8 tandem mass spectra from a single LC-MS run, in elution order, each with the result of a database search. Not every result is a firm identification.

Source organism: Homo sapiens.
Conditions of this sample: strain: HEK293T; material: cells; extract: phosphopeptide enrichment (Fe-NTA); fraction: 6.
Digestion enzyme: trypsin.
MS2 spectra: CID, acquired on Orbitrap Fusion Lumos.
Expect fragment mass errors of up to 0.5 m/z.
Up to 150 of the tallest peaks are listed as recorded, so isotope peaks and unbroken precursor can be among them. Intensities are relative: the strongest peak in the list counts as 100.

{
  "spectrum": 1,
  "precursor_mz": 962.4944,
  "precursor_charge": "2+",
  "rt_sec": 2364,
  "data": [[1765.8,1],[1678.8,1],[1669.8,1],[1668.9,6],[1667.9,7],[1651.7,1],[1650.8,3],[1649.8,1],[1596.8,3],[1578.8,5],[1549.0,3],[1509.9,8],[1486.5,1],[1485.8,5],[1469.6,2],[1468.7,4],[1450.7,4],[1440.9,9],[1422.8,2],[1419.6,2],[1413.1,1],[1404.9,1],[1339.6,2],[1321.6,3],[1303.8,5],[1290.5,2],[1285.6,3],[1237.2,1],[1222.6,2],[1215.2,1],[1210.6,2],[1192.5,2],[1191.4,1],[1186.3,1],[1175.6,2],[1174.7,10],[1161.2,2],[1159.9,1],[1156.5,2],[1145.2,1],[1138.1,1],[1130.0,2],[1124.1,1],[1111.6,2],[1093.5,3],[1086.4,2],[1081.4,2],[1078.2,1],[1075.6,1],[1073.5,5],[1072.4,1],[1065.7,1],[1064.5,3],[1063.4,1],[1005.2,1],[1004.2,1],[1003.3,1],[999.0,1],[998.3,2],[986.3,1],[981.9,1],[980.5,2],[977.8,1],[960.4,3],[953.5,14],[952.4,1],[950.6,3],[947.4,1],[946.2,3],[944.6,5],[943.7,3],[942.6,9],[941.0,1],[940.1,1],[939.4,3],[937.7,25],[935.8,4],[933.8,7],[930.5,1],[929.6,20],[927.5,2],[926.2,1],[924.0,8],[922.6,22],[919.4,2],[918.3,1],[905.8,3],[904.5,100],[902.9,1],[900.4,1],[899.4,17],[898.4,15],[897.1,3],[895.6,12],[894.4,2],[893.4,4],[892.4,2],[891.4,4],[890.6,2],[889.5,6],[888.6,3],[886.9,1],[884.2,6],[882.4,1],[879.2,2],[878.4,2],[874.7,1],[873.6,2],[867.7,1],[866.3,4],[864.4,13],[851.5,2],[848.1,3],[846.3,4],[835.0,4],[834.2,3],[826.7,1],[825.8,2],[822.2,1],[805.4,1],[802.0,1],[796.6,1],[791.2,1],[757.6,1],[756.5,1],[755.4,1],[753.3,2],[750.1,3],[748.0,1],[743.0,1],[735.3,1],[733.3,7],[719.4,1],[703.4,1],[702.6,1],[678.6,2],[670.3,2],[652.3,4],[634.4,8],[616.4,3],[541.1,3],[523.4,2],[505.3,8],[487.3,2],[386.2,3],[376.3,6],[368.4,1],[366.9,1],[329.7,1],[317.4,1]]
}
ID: [TMT6plex]-SS[Phospho]HETLNIVEEK[TMT6plex] (likely); [TMT6plex]-SSHET[Phospho]LNIVEEK[TMT6plex] (long shot); [TMT6plex]-S[Phospho]SHETLNIVEEK[TMT6plex] (long shot)
Positional isomers that this scan does not fully resolve.
Peak identities under the best match: 953.5: precursor-H2O++ | 1174.7: y8 | 1440.9: y10 | 942.6: y6-H2O | 634.4: y3 | 505.3: y2 | 1509.9: y11-H3PO4 | 733.3: y4 | 376.3: y1 | 1073.5: y7 | 1303.8: y9 | 1450.7: b11-H3PO4 | 846.3: y5 | 652.3: b4-H3PO4 | 616.4: y3-H2O | 1093.5: b8-H3PO4 | 943.7: y6-H2O 13C | 1285.6: y9-H2O | 386.2: b2-H3PO4 | 1321.6: b10-H3PO4 | 1175.6: y8 13C | 980.5: b7-H3PO4 | 1419.6: b10 | 1290.5: b9 | 753.3: b5-H3PO4

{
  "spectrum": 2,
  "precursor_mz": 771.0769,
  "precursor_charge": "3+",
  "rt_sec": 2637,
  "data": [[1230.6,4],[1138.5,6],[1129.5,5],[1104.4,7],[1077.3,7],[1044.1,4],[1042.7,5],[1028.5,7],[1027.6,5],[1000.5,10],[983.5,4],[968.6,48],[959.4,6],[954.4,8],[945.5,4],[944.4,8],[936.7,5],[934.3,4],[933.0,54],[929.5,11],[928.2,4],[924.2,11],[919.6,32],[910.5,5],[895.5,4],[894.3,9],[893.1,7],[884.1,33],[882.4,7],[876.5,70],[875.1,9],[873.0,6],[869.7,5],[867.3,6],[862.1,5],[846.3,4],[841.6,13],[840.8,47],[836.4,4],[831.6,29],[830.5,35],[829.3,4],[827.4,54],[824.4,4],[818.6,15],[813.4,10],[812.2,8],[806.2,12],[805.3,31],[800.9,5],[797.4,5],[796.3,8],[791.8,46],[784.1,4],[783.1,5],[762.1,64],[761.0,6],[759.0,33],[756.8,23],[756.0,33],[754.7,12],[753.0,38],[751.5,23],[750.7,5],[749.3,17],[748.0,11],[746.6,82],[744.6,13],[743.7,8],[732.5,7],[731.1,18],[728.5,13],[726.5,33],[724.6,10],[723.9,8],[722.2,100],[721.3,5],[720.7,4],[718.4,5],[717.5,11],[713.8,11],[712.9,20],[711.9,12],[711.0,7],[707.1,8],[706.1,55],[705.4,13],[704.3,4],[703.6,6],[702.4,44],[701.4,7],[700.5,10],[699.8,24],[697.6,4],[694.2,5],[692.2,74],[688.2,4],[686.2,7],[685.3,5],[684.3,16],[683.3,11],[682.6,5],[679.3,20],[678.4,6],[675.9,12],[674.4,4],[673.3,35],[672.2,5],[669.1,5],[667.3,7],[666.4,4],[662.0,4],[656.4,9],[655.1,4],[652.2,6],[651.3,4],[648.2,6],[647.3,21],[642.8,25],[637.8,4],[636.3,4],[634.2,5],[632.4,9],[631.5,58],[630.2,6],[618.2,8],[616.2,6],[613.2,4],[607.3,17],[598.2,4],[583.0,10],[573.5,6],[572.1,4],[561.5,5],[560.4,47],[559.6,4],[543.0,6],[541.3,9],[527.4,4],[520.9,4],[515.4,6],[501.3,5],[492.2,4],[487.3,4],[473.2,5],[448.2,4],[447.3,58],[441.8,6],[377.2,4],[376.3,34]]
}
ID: [TMT6plex]-YRS[Phospho]DIHTEAVQAALAK[TMT6plex] (very likely)
Monoisotopic mass: 2310.2139 Da
Peak identities: 692.2: b9++ or b10-H3PO4++ | 876.5: b13++ | 631.5: y4 | 447.3: y2 | 827.4: b13-H3PO4++ | 933.0: b14++ | 968.6: b15++ | 560.4: y3 | 840.8: b12++ | 791.8: b12-H3PO4++ | 702.4: y5 | 830.5: y6 | 376.3: y1 | 884.1: b14-H3PO4++ | 919.6: b15-H3PO4++ | 805.3: b11++ | 642.8: b9-H3PO4++ | 647.3: b8-H2O++ | 684.3: y11++ | 929.5: y7 | 924.2: b14-H2O++ | 813.4: b4-H2O | 1000.5: y8 | 656.4: b8++ | 541.3: b6++ | 632.4: y4 13C | 944.4: b5 | 703.6: y5 13C | 561.5: y3 13C | 448.2: y2 13C | 377.2: y1 13C | 945.5: b5 13C | 983.5: b6-H3PO4

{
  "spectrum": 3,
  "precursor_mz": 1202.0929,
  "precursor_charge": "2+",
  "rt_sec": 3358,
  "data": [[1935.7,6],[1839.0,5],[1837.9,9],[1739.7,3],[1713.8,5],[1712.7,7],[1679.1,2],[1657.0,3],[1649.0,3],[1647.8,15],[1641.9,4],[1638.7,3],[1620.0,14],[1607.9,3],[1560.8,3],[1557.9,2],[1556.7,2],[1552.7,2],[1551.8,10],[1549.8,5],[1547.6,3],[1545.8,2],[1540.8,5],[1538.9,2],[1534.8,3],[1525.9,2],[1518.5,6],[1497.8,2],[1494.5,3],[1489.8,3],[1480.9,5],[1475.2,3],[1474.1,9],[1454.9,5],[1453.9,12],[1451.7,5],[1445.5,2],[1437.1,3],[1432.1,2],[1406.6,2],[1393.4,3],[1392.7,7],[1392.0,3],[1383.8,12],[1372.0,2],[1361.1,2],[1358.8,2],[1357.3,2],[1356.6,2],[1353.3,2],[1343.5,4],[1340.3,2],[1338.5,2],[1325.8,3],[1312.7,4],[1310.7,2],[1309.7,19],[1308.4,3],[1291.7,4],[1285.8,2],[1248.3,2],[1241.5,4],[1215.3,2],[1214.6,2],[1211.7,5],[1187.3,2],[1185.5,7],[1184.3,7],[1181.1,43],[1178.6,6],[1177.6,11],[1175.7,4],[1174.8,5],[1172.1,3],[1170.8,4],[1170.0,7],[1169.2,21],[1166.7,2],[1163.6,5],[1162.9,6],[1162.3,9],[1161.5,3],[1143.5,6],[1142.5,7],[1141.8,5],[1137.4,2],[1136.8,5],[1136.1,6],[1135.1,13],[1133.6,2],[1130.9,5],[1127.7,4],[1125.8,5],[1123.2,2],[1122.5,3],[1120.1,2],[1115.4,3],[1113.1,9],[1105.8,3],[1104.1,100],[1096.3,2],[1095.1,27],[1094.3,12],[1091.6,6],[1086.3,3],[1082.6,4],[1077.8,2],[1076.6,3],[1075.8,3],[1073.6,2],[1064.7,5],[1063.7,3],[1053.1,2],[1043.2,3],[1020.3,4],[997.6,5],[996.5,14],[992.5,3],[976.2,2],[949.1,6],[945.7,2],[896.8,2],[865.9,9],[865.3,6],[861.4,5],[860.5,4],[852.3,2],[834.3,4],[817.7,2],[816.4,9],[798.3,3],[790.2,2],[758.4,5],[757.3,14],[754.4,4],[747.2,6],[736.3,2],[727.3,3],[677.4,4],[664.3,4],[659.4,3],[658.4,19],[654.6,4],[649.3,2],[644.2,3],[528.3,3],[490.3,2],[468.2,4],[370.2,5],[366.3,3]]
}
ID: [TMT6plex]-AS[Phospho]PVTSPAAAFPTAS[Phospho]PANK[TMT6plex] (likely); [TMT6plex]-AS[Phospho]PVTSPAAAFPT[Phospho]ASPANK[TMT6plex] (long shot)
Positional isomers that this scan does not fully resolve.
Peak identities under the best match: 658.4: y4 | 1309.7: b11 | 1647.8: b15-H3PO4 | 996.5: y8-H3PO4 | 1383.8: y11 | 1094.3: y8 | 1453.9: y13-H3PO4 | 1551.8: y13 | 1162.3: b10 | 1837.9: y17-H3PO4 | 1091.6: b9 | 1064.7: b10-H3PO4 | 1211.7: b11-H3PO4 | 1480.9: b14-H3PO4 | 1540.8: y14-H3PO4 | 370.2: b2-H3PO4 | 1020.3: b8 | 1641.9: y15-H3PO4 | 664.3: b4 | 1312.7: y10 | 1291.7: b11-H2O | 754.4: b6-H3PO4 | 1241.5: y9 | 468.2: b2 | 834.3: b6-H2O | 1560.8: b14-H2O | 992.5: a8 | 1649.0: b15-H3PO4 13C | 659.4: y4 13C | 1489.8: b13-H2O | 1638.7: y14 | 1073.6: b9-H2O | 1285.8: y11-H3PO4 | 852.3: b6 | 1214.6: y10-H3PO4 | 1356.6: y12-H3PO4 | 1406.6: b12 | 1552.7: y13 13C | 490.3: y2 | 1310.7: b11 13C

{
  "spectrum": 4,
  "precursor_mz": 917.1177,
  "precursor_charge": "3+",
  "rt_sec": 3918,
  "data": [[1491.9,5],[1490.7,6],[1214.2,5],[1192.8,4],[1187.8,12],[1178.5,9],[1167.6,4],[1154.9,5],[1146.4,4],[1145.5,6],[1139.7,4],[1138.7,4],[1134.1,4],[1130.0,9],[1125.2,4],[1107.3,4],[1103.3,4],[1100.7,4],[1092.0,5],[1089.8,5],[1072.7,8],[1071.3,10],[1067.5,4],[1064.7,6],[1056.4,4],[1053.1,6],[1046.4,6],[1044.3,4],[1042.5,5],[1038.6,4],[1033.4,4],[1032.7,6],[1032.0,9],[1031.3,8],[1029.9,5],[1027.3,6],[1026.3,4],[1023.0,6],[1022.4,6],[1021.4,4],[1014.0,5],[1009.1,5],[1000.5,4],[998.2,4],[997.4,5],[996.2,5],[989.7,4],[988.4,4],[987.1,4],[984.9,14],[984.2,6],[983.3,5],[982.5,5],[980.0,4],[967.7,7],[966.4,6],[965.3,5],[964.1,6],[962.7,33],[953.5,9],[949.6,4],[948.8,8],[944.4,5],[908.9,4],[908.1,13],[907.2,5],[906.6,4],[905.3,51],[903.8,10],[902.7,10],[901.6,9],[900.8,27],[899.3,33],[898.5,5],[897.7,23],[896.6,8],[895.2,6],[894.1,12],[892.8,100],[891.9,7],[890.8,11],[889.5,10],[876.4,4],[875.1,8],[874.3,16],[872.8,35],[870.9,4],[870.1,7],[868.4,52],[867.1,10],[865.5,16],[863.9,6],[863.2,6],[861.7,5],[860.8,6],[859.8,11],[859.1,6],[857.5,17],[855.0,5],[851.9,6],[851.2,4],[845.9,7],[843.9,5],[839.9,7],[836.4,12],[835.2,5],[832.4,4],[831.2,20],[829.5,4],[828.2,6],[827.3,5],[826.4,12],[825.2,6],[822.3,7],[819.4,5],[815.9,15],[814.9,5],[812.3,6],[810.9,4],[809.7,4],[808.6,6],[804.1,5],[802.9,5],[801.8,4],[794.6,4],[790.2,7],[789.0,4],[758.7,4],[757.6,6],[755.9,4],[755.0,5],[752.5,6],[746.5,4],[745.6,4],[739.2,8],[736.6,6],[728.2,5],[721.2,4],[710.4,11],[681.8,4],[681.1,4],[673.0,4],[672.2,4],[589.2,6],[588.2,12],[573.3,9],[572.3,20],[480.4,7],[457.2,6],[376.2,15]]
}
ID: [TMT6plex]-VQMPPSYLDTESTSGTSS[Phospho]PVK[TMT6plex] (very likely); [TMT6plex]-VQMPPSYLDTESTSGTS[Phospho]SPVK[TMT6plex] (long shot)
Positional isomers that this scan does not fully resolve.
Monoisotopic mass: 2748.3335 Da
Peak identities under the best match: 962.7: b16++ | 831.2: b13-H2O++ | 572.3: y3 | 874.3: b14-H2O++ | 376.2: y1 | 984.9: y16++ | 826.4: y5 | 588.2: b3 | 1187.8: b20++ | 859.8: y14++ | 573.3: y3 13C | 953.5: b16-H2O++ | 1178.5: b20-H2O++ | 739.2: y4 | 1145.5: b8 | 1490.7: b11 | 457.2: b2 | 589.2: b3 13C | 1491.9: b11 13C | 827.3: y5 13C | 1146.4: b8 13C | 829.5: y6-H3PO4

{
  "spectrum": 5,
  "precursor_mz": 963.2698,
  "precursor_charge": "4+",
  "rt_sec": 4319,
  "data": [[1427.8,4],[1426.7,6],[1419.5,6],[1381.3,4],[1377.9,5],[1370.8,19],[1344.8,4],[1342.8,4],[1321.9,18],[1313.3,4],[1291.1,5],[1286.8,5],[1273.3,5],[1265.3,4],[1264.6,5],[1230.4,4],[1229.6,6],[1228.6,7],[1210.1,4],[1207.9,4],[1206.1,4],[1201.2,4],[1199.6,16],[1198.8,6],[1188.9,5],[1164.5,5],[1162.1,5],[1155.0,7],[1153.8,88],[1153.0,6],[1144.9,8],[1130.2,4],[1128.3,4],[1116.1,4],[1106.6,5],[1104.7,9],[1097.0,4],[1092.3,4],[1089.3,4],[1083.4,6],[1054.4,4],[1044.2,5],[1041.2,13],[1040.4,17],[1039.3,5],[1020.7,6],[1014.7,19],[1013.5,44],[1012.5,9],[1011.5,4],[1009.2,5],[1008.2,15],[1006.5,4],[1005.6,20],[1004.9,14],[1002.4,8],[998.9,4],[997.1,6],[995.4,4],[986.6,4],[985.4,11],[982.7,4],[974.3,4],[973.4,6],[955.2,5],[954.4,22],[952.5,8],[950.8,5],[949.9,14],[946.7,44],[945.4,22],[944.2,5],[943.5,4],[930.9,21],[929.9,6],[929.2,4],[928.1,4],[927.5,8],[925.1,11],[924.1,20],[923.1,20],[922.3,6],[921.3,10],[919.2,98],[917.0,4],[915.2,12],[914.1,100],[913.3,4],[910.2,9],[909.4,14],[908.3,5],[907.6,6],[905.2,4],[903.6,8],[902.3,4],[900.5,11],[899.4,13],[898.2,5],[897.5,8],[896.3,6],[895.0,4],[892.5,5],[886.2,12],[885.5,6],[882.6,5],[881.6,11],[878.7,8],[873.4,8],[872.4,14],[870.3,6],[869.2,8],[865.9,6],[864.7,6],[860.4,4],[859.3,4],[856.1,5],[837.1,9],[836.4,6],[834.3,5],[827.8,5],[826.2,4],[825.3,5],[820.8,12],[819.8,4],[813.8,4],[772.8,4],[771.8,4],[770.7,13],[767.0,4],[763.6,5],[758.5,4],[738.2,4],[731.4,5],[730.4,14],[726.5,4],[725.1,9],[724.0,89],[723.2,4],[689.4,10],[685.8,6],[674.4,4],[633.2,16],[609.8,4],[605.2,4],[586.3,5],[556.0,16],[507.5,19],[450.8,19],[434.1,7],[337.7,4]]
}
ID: [TMT6plex]-SK[TMT6plex]PELPPGLS[Phospho]PEATAPVTPSRPEGGEPGLSK[TMT6plex] (near certain)
Monoisotopic mass: 3849.0534 Da; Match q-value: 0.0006
Peak identities: 914.1: y25+++ or y26-H3PO4+++ | 919.2: y16++ | 724.0: b10-H3PO4++ | 1153.8: y21++ | 946.7: y26+++ | 1013.5: b5 | 954.4: y17++ | 923.1: b14-H3PO4++ | 507.5: b5++ | 450.8: b4++ | 1370.8: y25++ | 1014.7: b5 13C | 1321.9: y24++ or y25-H3PO4++ | 1040.4: y19++ | 633.2: y4 | 1199.6: y10 | 556.0: b6++ | 730.4: y5 | 1004.9: y18++ | 872.4: b13-H3PO4++ or a4 | 899.4: y7-NH3 | 886.2: b12++ | 689.4: b9++ | 837.1: b12-H3PO4++ | 973.4: y8 | 731.4: y5 13C | 1377.9: b9 | 974.3: y8 13C | 674.4: b2

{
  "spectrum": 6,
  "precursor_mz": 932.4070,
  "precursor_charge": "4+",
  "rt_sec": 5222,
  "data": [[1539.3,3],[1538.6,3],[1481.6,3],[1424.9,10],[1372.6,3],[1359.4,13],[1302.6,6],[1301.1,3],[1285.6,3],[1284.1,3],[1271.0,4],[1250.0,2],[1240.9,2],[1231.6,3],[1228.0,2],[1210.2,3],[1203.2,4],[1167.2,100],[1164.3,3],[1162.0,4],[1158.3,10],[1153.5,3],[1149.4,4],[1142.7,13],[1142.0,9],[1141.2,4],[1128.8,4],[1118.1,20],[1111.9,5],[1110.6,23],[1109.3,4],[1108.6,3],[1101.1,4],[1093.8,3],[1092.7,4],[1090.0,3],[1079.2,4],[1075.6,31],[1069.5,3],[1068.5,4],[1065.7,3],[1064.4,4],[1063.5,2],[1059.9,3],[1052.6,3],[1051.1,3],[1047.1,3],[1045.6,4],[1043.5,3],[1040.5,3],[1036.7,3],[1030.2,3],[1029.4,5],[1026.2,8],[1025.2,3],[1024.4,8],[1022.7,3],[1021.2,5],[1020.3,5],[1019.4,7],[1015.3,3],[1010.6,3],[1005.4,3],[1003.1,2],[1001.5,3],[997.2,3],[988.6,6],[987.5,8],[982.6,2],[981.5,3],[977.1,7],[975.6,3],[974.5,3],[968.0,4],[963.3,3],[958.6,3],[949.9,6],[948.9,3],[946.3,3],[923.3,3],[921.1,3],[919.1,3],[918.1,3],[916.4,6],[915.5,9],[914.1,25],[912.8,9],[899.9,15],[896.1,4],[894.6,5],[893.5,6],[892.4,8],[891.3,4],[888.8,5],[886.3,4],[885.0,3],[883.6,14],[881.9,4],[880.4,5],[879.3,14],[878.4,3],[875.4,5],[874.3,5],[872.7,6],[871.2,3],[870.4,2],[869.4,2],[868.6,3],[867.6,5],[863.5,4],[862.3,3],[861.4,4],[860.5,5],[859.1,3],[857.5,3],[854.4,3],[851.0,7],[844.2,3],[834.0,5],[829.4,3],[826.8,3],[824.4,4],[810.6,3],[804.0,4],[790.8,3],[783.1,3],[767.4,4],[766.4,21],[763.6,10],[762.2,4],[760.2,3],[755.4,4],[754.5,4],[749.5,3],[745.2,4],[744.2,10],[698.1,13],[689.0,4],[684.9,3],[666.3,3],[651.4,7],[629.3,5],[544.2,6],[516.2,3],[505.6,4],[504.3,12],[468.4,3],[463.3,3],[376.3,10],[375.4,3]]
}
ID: [TMT6plex]-VLSGNC[Carbamidomethyl]NHQEGTS[Phospho]S[Phospho]DDELPSAEMIDFQK[TMT6plex] (toss-up); [TMT6plex]-VLSGNC[Carbamidomethyl]NHQEGT[Phospho]S[Phospho]SDDELPSAEMIDFQK[TMT6plex] (long shot); [TMT6plex]-VLSGNC[Carbamidomethyl]NHQEGT[Phospho]SS[Phospho]DDELPSAEMIDFQK[TMT6plex] (long shot)
Positional isomers that this scan does not fully resolve.
Peak identities under the best match: 1167.2: b18++ | 1110.6: b17++ | 766.4: y4 | 1118.1: b18-H3PO4++ | 879.3: y5 | 698.1: y10++ | 1142.7: y17-H2O++ | 1359.4: b22++ | 504.3: y2 | 1424.9: b23++ or y22-H2O++ | 1158.3: b18-H2O++ or b18-NH3++ | 376.3: y1 | 651.4: y3 | 880.4: y5 13C | 767.4: y4 13C | 881.9: b14-H3PO4++ | 974.5: b7

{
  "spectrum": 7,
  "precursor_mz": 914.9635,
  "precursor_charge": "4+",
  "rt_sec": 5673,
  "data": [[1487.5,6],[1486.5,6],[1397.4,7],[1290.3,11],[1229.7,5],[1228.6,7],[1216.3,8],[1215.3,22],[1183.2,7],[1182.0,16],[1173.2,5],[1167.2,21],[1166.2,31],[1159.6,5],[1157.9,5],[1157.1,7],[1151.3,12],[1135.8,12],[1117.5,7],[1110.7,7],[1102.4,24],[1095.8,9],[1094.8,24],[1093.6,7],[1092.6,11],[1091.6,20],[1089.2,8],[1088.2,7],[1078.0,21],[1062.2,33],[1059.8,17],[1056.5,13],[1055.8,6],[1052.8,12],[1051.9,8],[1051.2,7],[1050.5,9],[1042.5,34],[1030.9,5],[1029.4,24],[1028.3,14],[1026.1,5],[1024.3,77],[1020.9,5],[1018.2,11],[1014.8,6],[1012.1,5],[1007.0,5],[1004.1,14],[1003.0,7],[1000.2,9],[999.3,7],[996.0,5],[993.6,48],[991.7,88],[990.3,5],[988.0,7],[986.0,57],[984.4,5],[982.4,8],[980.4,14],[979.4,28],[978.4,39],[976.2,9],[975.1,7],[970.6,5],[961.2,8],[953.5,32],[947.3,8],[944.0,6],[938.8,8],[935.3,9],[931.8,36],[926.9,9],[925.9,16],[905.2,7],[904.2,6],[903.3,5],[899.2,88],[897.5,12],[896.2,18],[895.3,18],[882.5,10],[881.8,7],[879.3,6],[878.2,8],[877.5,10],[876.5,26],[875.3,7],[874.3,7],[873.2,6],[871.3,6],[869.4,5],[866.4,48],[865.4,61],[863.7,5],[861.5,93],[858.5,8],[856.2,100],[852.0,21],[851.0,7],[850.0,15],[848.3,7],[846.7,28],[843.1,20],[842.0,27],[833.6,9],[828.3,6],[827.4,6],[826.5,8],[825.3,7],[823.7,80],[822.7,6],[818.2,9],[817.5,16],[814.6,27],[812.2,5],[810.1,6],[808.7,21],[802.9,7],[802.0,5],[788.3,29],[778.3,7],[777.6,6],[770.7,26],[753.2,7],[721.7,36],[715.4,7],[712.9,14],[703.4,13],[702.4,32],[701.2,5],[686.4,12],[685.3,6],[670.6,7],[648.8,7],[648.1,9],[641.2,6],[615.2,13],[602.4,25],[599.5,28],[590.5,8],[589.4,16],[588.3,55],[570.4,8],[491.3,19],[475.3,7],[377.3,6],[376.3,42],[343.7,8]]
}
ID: [TMT6plex]-VK[TMT6plex]PES[Phospho]TDEDLESVDAFQHLIYNPDK[TMT6plex] (likely); [TMT6plex]-VK[TMT6plex]PEST[Phospho]DEDLESVDAFQHLIYNPDK[TMT6plex] (long shot)
Positional isomers that this scan does not fully resolve.
Peak identities under the best match: 856.2: b18+++ | 823.7: b18-H3PO4+++ | 865.4: y5 | 986.0: b21+++ | 588.3: y3 | 376.3: y1 | 978.4: y6 | 931.8: b20+++ | 1042.5: b14++ | 1062.2: b24-H3PO4+++ | 702.4: y4 | 1166.2: b17-H3PO4++ | 599.5: b7-H3PO4++ | 979.4: y6 13C | 770.7: b9++ | 1215.3: b17++ | 1091.6: y7 | 491.3: y2 | 895.3: y13++ | 1059.8: y16++ | 589.4: y3 13C | 712.9: b8++ | 703.4: y4 13C | 686.4: b2 | 1151.3: b16++ | 1092.6: y7 13C | 343.7: b2++ | 1003.0: y15++ | 377.3: y1 13C | 685.3: y4-NH3

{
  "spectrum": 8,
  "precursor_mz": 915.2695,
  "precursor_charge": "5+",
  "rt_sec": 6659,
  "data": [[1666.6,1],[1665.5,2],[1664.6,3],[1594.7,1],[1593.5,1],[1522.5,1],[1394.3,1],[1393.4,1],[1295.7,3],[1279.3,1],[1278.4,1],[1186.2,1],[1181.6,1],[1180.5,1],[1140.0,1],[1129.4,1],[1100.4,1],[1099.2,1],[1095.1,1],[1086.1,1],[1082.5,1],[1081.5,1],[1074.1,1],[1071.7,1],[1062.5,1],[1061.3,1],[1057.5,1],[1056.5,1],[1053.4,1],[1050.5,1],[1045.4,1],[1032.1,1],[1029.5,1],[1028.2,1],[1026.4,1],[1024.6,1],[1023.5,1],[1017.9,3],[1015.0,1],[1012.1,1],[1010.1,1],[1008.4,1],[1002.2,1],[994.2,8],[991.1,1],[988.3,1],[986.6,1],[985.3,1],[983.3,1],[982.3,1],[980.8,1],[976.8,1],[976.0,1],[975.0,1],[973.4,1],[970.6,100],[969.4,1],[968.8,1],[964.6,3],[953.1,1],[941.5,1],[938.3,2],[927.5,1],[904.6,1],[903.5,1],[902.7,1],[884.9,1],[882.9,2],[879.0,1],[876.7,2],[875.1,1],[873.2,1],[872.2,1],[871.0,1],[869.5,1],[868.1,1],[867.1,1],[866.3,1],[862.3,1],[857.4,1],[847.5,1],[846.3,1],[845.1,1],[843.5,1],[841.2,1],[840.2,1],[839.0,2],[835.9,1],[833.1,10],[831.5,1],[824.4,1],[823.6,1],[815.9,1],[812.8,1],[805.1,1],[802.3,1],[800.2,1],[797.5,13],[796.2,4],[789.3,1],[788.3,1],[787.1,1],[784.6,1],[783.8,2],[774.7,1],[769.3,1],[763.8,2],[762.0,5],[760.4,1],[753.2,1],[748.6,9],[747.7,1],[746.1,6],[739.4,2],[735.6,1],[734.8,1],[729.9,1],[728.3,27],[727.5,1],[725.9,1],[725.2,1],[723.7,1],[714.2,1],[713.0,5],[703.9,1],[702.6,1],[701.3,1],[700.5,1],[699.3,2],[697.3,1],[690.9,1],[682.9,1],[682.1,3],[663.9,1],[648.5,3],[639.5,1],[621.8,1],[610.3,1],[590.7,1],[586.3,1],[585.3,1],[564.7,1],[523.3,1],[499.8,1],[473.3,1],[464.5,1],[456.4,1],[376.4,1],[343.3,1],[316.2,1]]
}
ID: [TMT6plex]-LLEDS[Phospho]DS[Phospho]EDEAAPSPLQPALRPNPTAILDEAPK[TMT6plex]PK[TMT6plex] (likely); [TMT6plex]-LLEDS[Phospho]DSEDEAAPS[Phospho]PLQPALRPNPTAILDEAPK[TMT6plex]PK[TMT6plex] (long shot); [TMT6plex]-LLEDSDS[Phospho]EDEAAPS[Phospho]PLQPALRPNPTAILDEAPK[TMT6plex]PK[TMT6plex] (long shot)
Positional isomers that this scan does not fully resolve.
Peak identities under the best match: 970.6: y23+++ | 797.5: b11++ | 833.1: y19-H2O+++ or b12++ | 748.6: b11-H3PO4++ | 994.2: y24+++ | 713.0: b10-H3PO4++ | 796.2: y18+++ | 1295.7: b9-H3PO4 | 1017.9: y25+++ | 1664.6: b12 | 648.5: b9-H3PO4++ | 938.3: y22+++ | 1665.5: b12 13C